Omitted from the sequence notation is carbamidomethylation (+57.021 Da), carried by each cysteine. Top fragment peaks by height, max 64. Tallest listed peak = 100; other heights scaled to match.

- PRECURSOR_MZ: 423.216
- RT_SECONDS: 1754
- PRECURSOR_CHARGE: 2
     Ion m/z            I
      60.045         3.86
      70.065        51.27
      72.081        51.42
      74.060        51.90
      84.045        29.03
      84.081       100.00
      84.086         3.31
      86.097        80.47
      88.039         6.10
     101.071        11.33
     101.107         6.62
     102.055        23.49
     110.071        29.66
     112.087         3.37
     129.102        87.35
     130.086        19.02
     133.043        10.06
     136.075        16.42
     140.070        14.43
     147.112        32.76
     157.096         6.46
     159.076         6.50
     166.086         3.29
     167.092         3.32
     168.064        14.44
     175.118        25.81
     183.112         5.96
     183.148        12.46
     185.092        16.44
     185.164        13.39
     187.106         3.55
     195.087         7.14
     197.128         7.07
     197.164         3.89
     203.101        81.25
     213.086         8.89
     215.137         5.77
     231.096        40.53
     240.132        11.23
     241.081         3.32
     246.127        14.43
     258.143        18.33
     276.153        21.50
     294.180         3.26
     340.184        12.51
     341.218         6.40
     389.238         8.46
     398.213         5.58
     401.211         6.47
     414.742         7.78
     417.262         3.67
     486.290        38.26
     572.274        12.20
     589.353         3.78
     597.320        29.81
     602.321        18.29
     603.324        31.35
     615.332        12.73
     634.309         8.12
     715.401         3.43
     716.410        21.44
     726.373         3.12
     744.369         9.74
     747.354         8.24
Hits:
1) TEEPIEK, 99%
Modified residues: none | Elemental formula: C36H60N8O15 | Calculated monoisotopic mass: 844.4178 Da | Explained intensity: 63% | Bonds covered: 6 of 6 | Source protein: Unconventional myosin-Va (Myo5a, Q99104)
Interpreted peaks:
70.065 immonium P
74.060 a1
84.045 immonium E-H2O
84.081 immonium K-NH3
86.097 immonium L/I
101.107 immonium K
102.055 immonium E
129.102 y1-H2O
130.086 y1-NH3
147.112 y1
203.101 a2
213.086 b2-H2O
231.096 b2
258.143 y2-H2O
276.153 y2
340.184 internal EPI
389.238 y3
486.290 y4
597.320 y5-H2O
615.332 y5
744.369 y6

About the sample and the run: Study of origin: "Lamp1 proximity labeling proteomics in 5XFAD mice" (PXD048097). Sample from Mus musculus. Recorded for this sample: treatment: proximity labeling with Lamp1 bait. Digestion was done with trypsin. Note that the data were acquired on Q Exactive with HCD fragmentation.